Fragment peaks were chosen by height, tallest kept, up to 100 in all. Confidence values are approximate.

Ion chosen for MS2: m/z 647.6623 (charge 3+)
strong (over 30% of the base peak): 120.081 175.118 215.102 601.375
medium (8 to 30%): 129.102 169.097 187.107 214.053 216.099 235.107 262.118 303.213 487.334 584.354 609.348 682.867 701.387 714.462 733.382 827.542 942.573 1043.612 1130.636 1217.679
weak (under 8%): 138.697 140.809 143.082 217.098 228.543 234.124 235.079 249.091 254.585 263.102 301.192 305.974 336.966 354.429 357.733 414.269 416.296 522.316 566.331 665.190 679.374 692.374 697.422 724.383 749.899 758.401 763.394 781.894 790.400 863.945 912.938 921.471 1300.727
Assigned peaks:
m/z 175.118: y1
m/z 303.213: y2
m/z 416.296: y3
m/z 487.334: y4
m/z 601.375: y5
m/z 301.192: y5++
m/z 714.462: y6
m/z 357.733: y6++
m/z 827.542: y7
m/z 414.269: y7++
m/z 942.573: y8
m/z 1043.612: y9
m/z 522.316: y9++
m/z 1130.636: y10
m/z 1217.679: y11
m/z 609.348: y11++
m/z 682.867: y12++
m/z 733.382: y13++
m/z 790.400: y14++
m/z 863.945: y15++
m/z 921.471: y16++
m/z 215.102: b2
m/z 584.354: y5-NH3
m/z 697.422: y6-NH3
m/z 701.387: y13-CH4SO++
m/z 724.383: y13-H2O++
m/z 781.894: y14-NH3++
m/z 912.938: y16-NH3++
m/z 187.107: a2
m/z 216.099: int. NT
m/z 234.124: int. FN-CO
m/z 235.107: int. DF-CO
m/z 249.091: int. TM[Oxidation]
m/z 262.118: int. FN
m/z 263.102: int. DF
m/z 120.081: F immonium
Rank 1: VDFNTM[Oxidation]SSTDLLNALKR (confident)
Formula: C82H137N23O29S | Calculated monoisotopic mass: 1939.9673 Da | Mass error: -1.2 ppm | Share of listed intensity explained: 85% | Bond coverage: 16 of 16 | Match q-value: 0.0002 | Protein match: UDP-glucuronosyltransferase 2B7 (UGT2B7, P16662) | Species: Homo sapiens

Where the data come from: Species of origin: Homo sapiens. Conditions of this sample: run type: fraction series; material: kidney cortex biopsy, pooled; fraction: gel slice 13. The digestion used trypsin. Run on Q Exactive HF.